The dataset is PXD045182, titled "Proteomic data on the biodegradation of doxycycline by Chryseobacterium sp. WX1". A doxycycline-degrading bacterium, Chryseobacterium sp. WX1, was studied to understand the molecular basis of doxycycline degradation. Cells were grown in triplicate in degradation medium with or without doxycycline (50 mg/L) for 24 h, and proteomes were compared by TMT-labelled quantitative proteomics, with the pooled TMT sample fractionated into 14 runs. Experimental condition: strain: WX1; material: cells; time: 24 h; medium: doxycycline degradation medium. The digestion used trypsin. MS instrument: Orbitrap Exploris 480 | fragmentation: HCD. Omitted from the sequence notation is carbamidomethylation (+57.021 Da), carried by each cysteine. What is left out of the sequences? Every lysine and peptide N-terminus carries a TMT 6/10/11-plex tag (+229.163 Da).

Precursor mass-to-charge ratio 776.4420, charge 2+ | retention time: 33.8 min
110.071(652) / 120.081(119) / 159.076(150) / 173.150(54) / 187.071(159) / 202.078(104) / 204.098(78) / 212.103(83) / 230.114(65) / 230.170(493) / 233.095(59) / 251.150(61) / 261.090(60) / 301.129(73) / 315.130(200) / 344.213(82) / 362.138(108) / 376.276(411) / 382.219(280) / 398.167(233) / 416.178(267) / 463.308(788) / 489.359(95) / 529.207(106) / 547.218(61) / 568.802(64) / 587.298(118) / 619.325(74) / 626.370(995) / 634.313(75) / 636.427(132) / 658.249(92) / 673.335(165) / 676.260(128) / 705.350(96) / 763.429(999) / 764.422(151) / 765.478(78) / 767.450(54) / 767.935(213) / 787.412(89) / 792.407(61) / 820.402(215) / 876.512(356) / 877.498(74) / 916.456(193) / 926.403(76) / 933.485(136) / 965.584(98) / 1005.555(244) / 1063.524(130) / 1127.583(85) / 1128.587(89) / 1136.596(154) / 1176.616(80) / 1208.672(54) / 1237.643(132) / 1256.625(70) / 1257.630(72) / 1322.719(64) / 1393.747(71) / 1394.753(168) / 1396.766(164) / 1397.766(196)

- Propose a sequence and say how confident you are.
  * NNESLEFLK (confident, 99%)

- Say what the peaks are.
  intact tag = 230.170; y1 = 376.276; p-NH3²⁺ = 767.935; b6 = 916.456; y3 = 636.427; b7 = 1063.524; imm F = 120.081; b3 = 587.298; y6 = 965.584; y2 = 489.359; b5 = 787.412; b1 = 344.213; b8 = 1176.616; y4 = 765.478; y8 = 1208.672

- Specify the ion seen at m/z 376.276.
  m/z 376.276 is y1: the last residue (K), charge 1+.

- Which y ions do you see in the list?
  y1, y2, y3, y4, y6 and y8.